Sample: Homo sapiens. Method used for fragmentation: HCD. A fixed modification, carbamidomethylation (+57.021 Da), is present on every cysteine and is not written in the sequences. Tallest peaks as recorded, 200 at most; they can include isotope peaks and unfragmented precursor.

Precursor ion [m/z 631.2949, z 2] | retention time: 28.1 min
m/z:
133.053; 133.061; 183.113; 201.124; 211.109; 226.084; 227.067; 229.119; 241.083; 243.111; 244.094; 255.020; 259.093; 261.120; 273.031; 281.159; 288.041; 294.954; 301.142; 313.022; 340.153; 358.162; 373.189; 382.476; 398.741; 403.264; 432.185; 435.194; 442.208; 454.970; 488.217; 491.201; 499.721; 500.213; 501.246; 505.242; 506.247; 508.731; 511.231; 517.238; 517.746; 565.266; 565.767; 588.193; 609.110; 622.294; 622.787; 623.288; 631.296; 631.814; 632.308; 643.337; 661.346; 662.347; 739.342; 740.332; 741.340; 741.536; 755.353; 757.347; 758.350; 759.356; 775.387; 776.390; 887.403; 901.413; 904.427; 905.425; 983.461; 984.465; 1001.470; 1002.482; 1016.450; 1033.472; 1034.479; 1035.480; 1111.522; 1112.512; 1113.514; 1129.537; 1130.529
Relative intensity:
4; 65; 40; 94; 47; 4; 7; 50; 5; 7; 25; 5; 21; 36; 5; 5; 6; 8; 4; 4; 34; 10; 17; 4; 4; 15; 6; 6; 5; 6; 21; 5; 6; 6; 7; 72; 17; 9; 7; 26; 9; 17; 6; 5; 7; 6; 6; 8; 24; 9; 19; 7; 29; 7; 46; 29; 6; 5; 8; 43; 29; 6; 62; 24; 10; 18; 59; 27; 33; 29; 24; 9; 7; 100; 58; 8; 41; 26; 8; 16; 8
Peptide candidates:
#1 EVEENRPFQN 99%
Chemical formula: C53H80N16O20
Monoisotopic mass: 1260.5735 Da
From protein: Protocadherin beta-7 (PCDHB7, Q9Y5E2)
Precursor neutral mass: 1260.575 Da
Explained peaks:
y1: 133.061
a2: 201.124
b2-H2O: 211.109
b2: 229.119
EE-H2O internal: 241.083
y2-H2O: 243.111
y2-NH3: 244.094
EE internal: 259.093
y2: 261.120
b3-H2O: 340.153
b3: 358.162
PFQ internal: 373.189
y4-NH3: 488.217
b8²⁺: 501.246
y4: 505.242
y4 iso1: 506.247
y8-NH3²⁺: 508.731
y8²⁺: 517.238
b9²⁺: 565.266
b9²⁺ iso1: 565.767
prec-H2O²⁺: 622.294
prec-NH3²⁺: 622.787
prec-NH3²⁺ iso1: 623.288
prec²⁺: 631.296
y5: 661.346
y5 iso1: 662.347
b6-H2O: 739.342
b6-NH3: 740.332
b6-NH3 iso1: 741.340
b6: 757.347
b6 iso1: 758.350
b6 iso2: 759.356
y6: 775.387
y6 iso1: 776.390
y7-NH3: 887.403
y7: 904.427
y7 iso1: 905.425
b8-H2O: 983.461
b8-H2O iso1: 984.465
b8: 1001.470
b8 iso1: 1002.482
y8-NH3: 1016.450
y8: 1033.472
y8 iso1: 1034.479
y8 iso2: 1035.480
b9-H2O: 1111.522
b9: 1129.537